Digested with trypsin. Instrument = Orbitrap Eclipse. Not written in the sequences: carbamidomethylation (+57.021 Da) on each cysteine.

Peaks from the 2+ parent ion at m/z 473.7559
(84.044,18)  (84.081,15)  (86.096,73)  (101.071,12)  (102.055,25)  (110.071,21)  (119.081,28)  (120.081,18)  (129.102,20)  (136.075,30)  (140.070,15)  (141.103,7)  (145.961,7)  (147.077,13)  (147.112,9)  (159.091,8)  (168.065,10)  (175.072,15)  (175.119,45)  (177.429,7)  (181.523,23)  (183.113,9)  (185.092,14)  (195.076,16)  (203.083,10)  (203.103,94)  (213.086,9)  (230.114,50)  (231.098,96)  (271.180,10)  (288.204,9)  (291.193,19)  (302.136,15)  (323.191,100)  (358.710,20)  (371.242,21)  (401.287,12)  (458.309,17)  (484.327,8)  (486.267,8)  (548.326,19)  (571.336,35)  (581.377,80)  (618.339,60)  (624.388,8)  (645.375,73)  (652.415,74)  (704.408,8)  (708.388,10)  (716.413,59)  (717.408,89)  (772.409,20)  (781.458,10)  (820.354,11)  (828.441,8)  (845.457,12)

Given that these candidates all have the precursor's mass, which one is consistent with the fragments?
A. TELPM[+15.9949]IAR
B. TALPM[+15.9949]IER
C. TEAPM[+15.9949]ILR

Answer: C

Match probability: 99%
Identified fragments:
323.191: y5++
231.098: b2
203.103: a2
581.377: y5-CH4SO
652.415: y6-CH4SO
86.096: L/I immonium
645.375: y5
716.413: y6
175.119: y1
102.055: E immonium
358.710: y6++
291.193: y5-CH4SO++
548.326: y4
84.044: E-H2O immonium
302.136: b3
401.287: y3
845.457: y7
781.458: y7-CH4SO
271.180: y2-NH3
288.204: y2
213.086: b2-H2O
484.327: y4-CH4SO